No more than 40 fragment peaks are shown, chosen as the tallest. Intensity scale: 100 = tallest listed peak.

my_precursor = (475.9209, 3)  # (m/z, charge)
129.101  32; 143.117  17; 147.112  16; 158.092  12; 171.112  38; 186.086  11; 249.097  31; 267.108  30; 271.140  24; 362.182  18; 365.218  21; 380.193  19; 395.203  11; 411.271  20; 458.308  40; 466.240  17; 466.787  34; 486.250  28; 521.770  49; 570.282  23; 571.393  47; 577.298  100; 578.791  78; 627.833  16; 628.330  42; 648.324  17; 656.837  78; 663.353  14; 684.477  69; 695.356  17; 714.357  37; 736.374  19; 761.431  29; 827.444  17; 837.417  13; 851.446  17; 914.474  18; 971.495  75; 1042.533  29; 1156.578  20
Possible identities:
1. IGVNAGSLHPDFAK (99%)
Theoretical neutral mass: 1424.7412 Da; Mass error: -0.2 ppm; Intensity explained: 64%; Cleavages seen: 11 of 13; Source protein: 4-hydroxy-3-methylbut-2-en-1-yl diphosphate synthase (flavodoxin) (ispG, A0A0D8FYI6); Location: 136-149; Taxon: Ferrimicrobium acidiphilum; Precursor neutral mass: 1424.741 Da; Order not fixed by the main ion series: P10-D11, F12-A13
Peak identities:
577.298	y5
578.791	y11^2+
656.837	y13^2+
971.495	y9
521.770	y10^2+
628.330	y12^2+
171.112	b2
714.357	y6
129.101	y1-H2O
1042.533	y10
486.250	y9^2+
271.140	internal GVN
570.282	y11-NH3^2+
365.218	y3
1156.578	y11
914.474	y8
827.444	y7
648.324	y13-NH3^2+
143.117	a2
147.112	y1
158.092	internal NA-CO
186.086	internal NA
395.203	internal GSLH

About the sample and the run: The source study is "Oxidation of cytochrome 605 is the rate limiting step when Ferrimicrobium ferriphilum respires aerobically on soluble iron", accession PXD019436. The specimen is from Ferrimicrobium acidiphilum DSM 19497. Experimental condition: strain: DSM 19497; material: cells. For digestion, trypsin was used. Fragmentation: HCD; instrument: Orbitrap Fusion.